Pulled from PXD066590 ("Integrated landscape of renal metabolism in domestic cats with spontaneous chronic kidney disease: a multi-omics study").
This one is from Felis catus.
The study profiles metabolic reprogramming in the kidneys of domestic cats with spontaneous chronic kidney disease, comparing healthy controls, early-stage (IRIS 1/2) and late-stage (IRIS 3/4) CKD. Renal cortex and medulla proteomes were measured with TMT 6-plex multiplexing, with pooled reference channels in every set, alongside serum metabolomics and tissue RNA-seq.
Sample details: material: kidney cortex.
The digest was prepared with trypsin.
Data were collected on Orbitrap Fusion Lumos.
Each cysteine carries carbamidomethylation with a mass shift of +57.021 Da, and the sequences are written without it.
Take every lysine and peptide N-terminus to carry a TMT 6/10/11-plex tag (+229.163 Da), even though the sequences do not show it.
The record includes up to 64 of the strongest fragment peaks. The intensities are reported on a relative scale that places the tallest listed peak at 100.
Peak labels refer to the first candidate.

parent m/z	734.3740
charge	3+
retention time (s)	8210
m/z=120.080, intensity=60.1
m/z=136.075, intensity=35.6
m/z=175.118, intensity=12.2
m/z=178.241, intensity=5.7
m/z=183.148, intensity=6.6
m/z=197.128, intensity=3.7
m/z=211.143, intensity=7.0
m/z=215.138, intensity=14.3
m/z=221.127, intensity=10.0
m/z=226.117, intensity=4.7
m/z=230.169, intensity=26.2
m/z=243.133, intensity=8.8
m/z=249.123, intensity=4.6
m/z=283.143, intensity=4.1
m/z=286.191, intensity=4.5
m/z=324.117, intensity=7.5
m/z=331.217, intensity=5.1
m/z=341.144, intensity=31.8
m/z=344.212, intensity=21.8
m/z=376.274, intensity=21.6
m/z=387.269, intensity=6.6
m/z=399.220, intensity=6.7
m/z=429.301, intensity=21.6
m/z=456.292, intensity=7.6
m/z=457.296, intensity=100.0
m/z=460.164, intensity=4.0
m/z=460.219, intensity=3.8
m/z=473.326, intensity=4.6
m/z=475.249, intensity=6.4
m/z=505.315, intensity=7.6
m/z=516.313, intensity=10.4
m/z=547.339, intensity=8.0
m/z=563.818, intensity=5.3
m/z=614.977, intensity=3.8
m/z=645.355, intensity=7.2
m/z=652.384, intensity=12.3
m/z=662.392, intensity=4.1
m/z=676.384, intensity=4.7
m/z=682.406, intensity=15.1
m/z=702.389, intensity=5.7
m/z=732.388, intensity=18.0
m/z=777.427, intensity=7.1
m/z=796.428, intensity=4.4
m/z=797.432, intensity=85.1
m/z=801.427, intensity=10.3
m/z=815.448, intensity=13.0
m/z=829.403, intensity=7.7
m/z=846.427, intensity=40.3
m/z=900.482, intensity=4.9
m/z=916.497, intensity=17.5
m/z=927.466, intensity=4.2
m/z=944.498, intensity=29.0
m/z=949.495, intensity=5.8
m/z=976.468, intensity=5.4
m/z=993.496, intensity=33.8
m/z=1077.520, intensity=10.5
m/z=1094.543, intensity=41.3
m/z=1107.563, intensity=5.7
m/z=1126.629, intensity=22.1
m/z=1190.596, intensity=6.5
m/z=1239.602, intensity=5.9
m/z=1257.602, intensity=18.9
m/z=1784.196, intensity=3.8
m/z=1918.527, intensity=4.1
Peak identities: y1+ +R = 175.118, y3+ +IV = 387.269, y4+ +E = 516.313, y5+ +E = 645.355, y6+ +S = 732.388, y7+ +N = 846.427, y8+ +F = 993.496, y9+ +T = 1094.543, y10+ +Y = 1257.602, b1+ +N = 344.212, b2+ +I = 457.296, b4+ +PQ = 682.406, b5+ +D = 797.432, b6+ +F = 944.498, b7+ +Y = 1107.563, y7-NH3+ = 829.403, y8-NH3+ = 976.468, y9-NH3+ = 1077.520, y10-H2O+ = 1239.602, b6-NH3+ = 927.466, b8-H2O+ = 1190.596, a2+ = 429.301, int(IP-CO) = 183.148, int(IP) = 211.143, int(EI-CO) = 215.138, int(TF-CO) = 221.127, int(PQ) = 226.117, int(EI) = 243.133, int(TF) = 249.123, int(PQD) = 341.144, int(NSEE) = 460.164, F immonium = 120.080, Y immonium = 136.075, tag ion = 230.169
Shortlist:
#1 NIPQDFYTFNSEEIVR (0.99)
PTMs: only the fixed ones
Formula: C97[13C]4H150N23[15N]O31
Calculated monoisotopic mass: 2200.1003 Da
Mass error: -0.1 ppm
From protein: Ectonucleotide pyrophosphatase/phosphodiesterase family member 3 (ENPP3, A0ABI7XG65)
Position in protein: 409-424
Taxon: Felis catus